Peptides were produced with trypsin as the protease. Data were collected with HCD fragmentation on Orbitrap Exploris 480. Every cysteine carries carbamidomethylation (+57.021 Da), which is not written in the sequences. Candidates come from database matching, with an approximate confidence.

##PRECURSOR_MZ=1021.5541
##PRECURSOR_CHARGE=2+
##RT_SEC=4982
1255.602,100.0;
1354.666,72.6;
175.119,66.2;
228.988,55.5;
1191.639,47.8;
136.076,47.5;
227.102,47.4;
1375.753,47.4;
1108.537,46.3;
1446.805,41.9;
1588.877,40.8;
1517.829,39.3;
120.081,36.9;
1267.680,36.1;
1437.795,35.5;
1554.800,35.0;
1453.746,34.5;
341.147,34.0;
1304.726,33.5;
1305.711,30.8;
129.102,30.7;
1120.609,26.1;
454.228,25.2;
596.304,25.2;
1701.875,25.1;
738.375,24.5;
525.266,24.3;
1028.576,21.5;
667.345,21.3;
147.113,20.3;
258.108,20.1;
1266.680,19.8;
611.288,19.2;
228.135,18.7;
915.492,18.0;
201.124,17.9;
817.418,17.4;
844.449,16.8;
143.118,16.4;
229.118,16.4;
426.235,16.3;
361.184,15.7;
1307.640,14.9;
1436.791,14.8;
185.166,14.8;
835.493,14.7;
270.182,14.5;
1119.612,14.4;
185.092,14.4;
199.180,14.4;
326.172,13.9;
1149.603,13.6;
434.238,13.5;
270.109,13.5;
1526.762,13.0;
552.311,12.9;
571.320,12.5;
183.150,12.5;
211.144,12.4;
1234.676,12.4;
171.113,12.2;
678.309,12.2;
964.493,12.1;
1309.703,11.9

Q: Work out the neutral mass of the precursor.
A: From (m/z − 1.00728) × 2 we get 2041.094 Da.

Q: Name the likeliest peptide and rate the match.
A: DPAGLAAAAIYIAALLNEER, 0.98

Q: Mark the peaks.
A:
136.076  Y immonium
175.119  y1
185.092  a2
341.147  b4
426.235  a5
454.228  b5
525.266  b6
596.304  b7
667.345  b8
738.375  b9
844.449  y7
915.492  y8
1028.576  y9
1191.639  y10
1304.726  y11
1375.753  y12
1446.805  y13
1517.829  y14
1588.877  y15